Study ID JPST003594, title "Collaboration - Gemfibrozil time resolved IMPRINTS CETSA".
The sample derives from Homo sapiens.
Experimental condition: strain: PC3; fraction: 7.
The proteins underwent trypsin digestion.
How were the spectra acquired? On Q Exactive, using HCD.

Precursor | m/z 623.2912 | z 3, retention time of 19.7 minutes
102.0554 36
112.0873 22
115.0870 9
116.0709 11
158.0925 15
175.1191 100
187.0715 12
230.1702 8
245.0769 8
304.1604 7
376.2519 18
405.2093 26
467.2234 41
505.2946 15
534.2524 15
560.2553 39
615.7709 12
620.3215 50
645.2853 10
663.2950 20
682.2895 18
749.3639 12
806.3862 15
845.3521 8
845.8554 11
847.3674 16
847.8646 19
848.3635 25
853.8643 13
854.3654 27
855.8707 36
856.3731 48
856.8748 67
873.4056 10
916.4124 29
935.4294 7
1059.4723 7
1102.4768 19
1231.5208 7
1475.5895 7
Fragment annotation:
175.1191 y1
304.1604 y2
405.2093 y3
534.2524 y4
663.2950 y5
467.2234 y8(2+)
560.2553 y10(2+)
682.2895 y12(2+)
376.2519 b1
505.2946 b2
620.3215 b3
749.3639 b4
806.3862 b5
935.4294 b6
158.0925 y1-NH3
645.2853 y5-H2O
916.4124 y8-NH3
1102.4768 y10-NH3
1231.5208 y11-NH3
615.7709 y11-H2O(2+)
1475.5895 y13-NH3
187.0715 int(EG)
245.0769 int(ED)
102.0554 imm E
112.0873 imm R-NH3
Top candidate: [TMTpro]-AEDEGEGGREETER
Match probability: 99%
Modifications: a TMTpro tag on the N-terminus; Mass error: +0.1 ppm; Explained intensity: 64%; From protein: PAXIP1-associated glutamate-rich protein 1 (PAGR1, Q9BTK6); Position in protein: 46-59; Species: Homo sapiens; Stretches of unproven order: G7-R9